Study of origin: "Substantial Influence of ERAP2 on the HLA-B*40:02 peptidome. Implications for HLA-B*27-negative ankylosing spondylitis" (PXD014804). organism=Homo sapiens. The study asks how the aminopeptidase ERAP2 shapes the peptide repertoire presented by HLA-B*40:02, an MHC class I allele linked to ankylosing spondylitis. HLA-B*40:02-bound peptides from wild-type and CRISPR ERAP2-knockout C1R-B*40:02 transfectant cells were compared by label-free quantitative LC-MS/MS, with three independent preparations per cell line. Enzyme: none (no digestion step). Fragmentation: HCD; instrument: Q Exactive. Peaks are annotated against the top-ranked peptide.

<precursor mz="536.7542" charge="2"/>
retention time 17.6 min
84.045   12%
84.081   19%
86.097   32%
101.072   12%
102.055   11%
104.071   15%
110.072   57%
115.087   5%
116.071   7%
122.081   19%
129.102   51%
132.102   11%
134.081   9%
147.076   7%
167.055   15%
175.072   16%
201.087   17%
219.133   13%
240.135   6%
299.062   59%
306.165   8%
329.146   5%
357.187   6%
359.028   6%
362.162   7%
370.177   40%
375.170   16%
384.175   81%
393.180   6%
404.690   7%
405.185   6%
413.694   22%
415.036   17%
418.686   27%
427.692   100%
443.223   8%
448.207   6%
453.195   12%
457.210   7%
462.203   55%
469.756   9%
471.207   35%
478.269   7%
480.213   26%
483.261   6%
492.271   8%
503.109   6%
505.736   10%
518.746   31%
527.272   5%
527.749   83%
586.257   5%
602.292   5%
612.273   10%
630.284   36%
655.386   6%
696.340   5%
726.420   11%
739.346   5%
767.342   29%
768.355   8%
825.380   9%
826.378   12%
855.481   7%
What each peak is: 84.045 immonium E-H2O, 86.097 immonium L/I, 102.055 immonium E, 110.072 immonium H, 132.102 y1, 147.076 int SS-CO, 175.072 int SS, 219.133 y2, 306.165 y3, 375.170 b7-H2O^2+, 384.175 b7^2+, 418.686 b8-H2O^2+, 427.692 b8^2+, 443.223 y4, 462.203 b9-H2O^2+, 471.207 b9^2+, 527.749 precursor-H2O^2+, 602.292 a6, 612.273 b6-H2O, 630.284 b6, 739.346 a7, 767.342 b7
Best match: REGEGTHSSL (highly likely)
Modifications: none; Molecular formula: C42H69N15O18; Intensity explained: 54%; Protein: Break repair meiotic recombinase recruitment factor 1 (BRME1, Q0VDD7); Protein positions: 320-329; Observed mass: 1071.494 Da; Stretches of unproven order: R1-T6